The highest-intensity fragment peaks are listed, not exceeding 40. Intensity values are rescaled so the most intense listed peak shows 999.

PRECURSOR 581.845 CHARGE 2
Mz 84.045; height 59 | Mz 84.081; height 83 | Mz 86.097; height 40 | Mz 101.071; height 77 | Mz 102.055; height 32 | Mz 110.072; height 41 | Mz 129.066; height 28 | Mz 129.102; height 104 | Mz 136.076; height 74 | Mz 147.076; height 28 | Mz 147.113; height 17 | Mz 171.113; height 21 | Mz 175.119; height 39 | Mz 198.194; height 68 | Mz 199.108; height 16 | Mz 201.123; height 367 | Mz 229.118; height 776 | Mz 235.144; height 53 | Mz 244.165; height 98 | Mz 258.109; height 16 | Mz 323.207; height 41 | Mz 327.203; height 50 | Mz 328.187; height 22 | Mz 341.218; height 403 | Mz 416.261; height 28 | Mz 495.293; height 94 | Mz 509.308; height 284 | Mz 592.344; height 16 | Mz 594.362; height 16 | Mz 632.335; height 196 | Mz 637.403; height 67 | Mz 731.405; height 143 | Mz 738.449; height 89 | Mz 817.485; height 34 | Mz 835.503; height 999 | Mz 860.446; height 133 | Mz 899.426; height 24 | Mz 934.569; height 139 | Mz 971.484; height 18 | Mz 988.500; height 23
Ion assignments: y1 (147.11), y2 (244.17), y3 (341.22), y5 (509.31), y6 (637.40), y7 (738.45), y8 (835.50), y9 (934.57), b2 (229.12), b3 (328.19), y1-18 (129.10), y3-18 (323.21), y8-18 (817.49), a2 (201.12), internal PT-28 (171.11), internal PT (199.11), internal PTK (327.20), internal PTKPA (495.29), internal PTKPAP (592.34), E-18 immonium (84.05), K-17 immonium (84.08), E immonium (102.06)
Interpretation: VEVPTKPAPPK 0.99
Calculated monoisotopic mass: 1161.6758 Da
Intensity explained: 78%
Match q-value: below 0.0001
Looks chimeric with: SSQEVSELQR [z=2] - y1 (175.12), y3 (416.26), y5 (632.34), y6 (731.41), y7 (860.45), y8 (988.50)

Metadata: Source species: Schistosoma mansoni. Experimental condition: material: esophageal fragment; time: adult, 45 days after mouse infection. The peptides come from proteins digested with trypsin.